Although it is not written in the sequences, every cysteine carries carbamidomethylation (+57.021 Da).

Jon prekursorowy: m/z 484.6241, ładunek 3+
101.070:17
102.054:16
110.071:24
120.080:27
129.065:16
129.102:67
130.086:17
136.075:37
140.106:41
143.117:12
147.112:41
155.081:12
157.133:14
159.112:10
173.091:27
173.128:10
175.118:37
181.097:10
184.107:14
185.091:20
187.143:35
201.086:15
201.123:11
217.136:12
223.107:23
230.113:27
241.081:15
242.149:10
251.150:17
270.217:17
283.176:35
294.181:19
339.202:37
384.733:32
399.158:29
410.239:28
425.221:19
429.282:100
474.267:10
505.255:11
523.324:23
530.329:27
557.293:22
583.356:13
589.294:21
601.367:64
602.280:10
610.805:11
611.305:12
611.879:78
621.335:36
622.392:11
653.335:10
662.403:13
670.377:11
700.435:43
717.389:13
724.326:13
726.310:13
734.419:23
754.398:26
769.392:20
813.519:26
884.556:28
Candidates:
1. GATPGK(prop)ALVATPGKK (moderate)
Observed mass: 1450.850 Da
Fragment ions:
147.112 → y1
429.282 → y4
530.329 → y5
601.367 → y6
700.435 → y7
813.519 → y8
884.556 → y9
611.879 → y12^2
662.403 → y13^2
129.065 → b2
230.113 → b3
129.102 → y1-H2O
130.086 → y1-NH3
583.356 → y6-H2O
621.335 → b7-H2O
734.419 → b8-H2O
101.070 → a2
283.176 → internal-PGK
339.202 → internal-PGK(prop)
410.239 → internal-PGK(prop)A
523.324 → internal-PGK(prop)AL
622.392 → internal-PGK(prop)ALV

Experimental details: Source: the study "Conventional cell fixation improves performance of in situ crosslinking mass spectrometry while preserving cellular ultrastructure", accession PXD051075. The study covers Escherichia coli and Homo sapiens. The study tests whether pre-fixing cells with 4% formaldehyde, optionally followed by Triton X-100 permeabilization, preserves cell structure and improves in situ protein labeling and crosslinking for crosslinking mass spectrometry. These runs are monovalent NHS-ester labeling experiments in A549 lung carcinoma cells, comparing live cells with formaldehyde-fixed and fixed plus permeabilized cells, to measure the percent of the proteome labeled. Recorded for this sample: strain: A549; material: cells; treatment: 4% formaldehyde fixation; dose: 1 mM labeling reagent; time: 30 min labeling; medium: Ham's F-12K with 10% FBS. The sample was digested using trypsin. The fragmentation method was HCD, and the measurements were made on Orbitrap Eclipse.